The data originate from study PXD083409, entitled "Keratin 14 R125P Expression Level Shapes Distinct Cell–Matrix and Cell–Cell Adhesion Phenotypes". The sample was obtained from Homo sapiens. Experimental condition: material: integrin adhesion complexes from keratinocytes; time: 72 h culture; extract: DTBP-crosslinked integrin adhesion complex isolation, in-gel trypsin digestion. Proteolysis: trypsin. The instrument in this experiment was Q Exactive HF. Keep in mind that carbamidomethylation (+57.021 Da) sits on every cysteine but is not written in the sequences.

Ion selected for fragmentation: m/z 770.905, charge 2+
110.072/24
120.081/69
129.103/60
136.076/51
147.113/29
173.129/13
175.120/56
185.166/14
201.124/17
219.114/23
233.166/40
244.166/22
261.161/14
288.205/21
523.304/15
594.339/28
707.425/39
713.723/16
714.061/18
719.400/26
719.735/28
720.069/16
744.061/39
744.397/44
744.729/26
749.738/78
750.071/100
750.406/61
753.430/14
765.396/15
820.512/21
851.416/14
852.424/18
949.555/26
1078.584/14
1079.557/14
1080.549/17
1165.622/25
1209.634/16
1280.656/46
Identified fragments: 120.081 -> immonium F, 136.076 -> immonium Y, 175.120 -> y1, 233.166 -> a2, 261.161 -> b2, 523.304 -> y4, 594.339 -> y5, 707.425 -> y6, 820.512 -> y7, 949.555 -> y8, 1078.584 -> y9, 1165.622 -> y10, 1280.656 -> y11
Best candidate: IFDSEEILAGYKR
Probability: 99%
Modified residues: none
Monoisotopic mass: 1539.7933 Da
Matched intensity: 36%
Protein's organism: Homo sapiens
Residues the ladder does not order: I1-F2, G10-K12